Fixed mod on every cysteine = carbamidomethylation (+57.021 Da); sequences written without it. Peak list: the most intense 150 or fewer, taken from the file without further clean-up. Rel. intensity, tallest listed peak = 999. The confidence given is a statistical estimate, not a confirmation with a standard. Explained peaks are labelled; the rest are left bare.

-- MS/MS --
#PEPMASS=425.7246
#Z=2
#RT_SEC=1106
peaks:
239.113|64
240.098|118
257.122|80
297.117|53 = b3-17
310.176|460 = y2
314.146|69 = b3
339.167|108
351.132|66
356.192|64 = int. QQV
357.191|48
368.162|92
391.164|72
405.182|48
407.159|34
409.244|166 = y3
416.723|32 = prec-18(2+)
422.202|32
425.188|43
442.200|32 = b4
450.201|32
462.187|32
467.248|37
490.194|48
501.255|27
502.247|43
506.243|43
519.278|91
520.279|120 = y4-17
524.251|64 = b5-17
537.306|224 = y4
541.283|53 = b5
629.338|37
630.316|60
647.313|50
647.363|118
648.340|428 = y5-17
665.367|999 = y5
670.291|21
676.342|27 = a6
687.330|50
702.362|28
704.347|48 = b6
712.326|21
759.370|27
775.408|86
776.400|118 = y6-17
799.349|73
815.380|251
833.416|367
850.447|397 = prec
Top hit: GQQQVYK (99%)
Modifications: none
Precursor error: +0.2 ppm
Backbone bonds with an ion: 5 of 6
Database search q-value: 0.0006
Neutral mass: 849.435 Da

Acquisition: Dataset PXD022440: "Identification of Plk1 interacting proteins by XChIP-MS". The specimen is from Xenopus laevis. Sample conditions: material: chromatin immunoprecipitate from sperm nuclei replicated in egg extract; extract: formaldehyde cross-linked chromatin immunoprecipitation, in-gel tryptic digest. Digestion protease: trypsin. Instrument of acquisition: TripleTOF 4600.